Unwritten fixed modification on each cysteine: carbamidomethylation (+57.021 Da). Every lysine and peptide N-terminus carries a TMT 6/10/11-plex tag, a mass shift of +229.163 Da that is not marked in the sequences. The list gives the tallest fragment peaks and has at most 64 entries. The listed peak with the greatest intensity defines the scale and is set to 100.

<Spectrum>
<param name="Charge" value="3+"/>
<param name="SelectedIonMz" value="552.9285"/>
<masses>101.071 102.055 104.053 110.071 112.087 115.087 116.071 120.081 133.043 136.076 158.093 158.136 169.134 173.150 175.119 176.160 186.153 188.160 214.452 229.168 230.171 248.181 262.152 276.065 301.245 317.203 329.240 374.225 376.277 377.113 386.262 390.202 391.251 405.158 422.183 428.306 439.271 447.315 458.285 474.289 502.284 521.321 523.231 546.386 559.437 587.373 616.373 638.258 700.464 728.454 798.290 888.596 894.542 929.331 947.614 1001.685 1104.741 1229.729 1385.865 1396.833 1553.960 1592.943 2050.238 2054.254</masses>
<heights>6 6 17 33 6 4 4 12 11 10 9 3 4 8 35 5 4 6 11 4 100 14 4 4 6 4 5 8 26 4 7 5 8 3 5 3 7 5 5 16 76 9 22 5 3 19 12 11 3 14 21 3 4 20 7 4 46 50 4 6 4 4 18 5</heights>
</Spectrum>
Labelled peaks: 101.07 = Q immonium | 104.05 = M immonium | 112.09 = R-NH3 immonium | 133.04 = C(cam) immonium | 158.09 = y1-NH3 | 175.12 = y1 | 230.17 = cleaved tag | 262.15 = y2 | 317.20 = b1 | 374.23 = b2 | 377.11 = int CDT | 405.16 = y3-NH3 | 422.18 = y3 | 474.29 = a3 | 502.28 = b3 | 523.23 = y4 | 638.26 = y5 | 728.45 = b5 | 798.29 = y6 | 929.33 = y7
Interpretation: SGQLLMCDTCSR 99%
Modifications: only the fixed ones
Molecular formula: C62[13C]4H114N19[15N]O23S3
Theoretical neutral mass: 1655.7632 Da
Error: +0.3 ppm
Cleavages seen: 10 of 11
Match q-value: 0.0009
Source protein: PHD finger protein 21A (PHF21A, Q96BD5)
Protein positions: 497-508
Residues whose order the peaks leave open: none

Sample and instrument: The sample was obtained from Homo sapiens. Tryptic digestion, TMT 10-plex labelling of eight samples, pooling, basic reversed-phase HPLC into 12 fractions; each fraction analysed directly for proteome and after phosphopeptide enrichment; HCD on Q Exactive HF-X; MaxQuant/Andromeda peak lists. Sample conditions: strain: iPSC line with NKX2-1 GFP and SFTPC tdTomato reporters; material: iPSC-derived alveolar epithelial type 2 cells; genotype: doxycycline-inducible KRAS G12D in AAVS1; extract: whole proteome; tmt mix: doxycycline vs vehicle. Protein digestion was performed with trypsin. Instrument | Q Exactive HF-X. The peak lists were processed by MaxQuant, which moves fragments of known charge to their 1+ m/z.